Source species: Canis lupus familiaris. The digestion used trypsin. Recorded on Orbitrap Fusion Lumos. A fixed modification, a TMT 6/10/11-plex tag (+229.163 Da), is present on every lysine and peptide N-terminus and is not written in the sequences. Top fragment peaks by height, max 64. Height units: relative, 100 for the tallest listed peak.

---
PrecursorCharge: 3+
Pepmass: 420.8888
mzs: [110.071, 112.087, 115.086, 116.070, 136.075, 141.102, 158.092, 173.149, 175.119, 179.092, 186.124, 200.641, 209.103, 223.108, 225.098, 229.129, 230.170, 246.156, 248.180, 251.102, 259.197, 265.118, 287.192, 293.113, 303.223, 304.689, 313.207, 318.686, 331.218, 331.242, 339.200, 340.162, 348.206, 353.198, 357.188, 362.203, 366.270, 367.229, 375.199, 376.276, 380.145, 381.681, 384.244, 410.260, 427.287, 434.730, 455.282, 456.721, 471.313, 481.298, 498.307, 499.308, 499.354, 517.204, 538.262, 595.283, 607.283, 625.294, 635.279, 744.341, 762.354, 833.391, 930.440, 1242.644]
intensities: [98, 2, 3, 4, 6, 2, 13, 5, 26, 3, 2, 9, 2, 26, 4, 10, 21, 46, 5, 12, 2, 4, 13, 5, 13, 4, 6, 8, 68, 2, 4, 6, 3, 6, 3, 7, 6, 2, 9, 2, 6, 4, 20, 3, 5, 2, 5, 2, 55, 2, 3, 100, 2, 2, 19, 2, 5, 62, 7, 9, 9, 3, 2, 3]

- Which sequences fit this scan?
  - TPAHSYEAR - 99%

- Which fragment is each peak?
  y1 +R 175.119 | y2 +A 246.156 | y3 +E 375.199 | y4 +Y 538.262 | y5 +S 625.294 | y6 +H 762.354 | y6++ 381.681 | y7 +A 833.391 | y8 +P 930.440 | b1 +T 331.218 | b3 +PA 499.308 | b4++ +H 318.686 | b5++ +S 362.203 | y1-NH3 158.092 | y2-NH3 229.129 | y3-H2O 357.188 | y5-H2O 607.283 | y6-H2O 744.341 | y8-H2O++ 456.721 | b2-H2O 410.260 | b3-H2O 481.298 | b5-H2O++ 353.198 | b6-H2O++ 434.730 | a1 303.223 | a3 471.313 | internal AH 209.103 | internal SY-CO 223.108 | internal HS 225.098 | internal SY 251.102 | internal YE-CO 265.118 | internal YE 293.113 | internal SYE 380.145 | internal HSYE 517.204 | immonium H 110.071 | immonium R-NH3 112.087 | immonium Y 136.075 | tag ion 230.170

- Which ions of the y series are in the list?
  y1, y2, y3, y4, y5, y6, y7 and y8.

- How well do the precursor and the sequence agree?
  We calculate m/z 420.8893, so the error is -1.2 ppm.

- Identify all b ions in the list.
  b1, b3, b4 and b5.

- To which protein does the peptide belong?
  Sciellin (SCEL, A0A8P0SAQ6), residues 572 to 580; the same sequence is also encoded elsewhere (other genes: 13).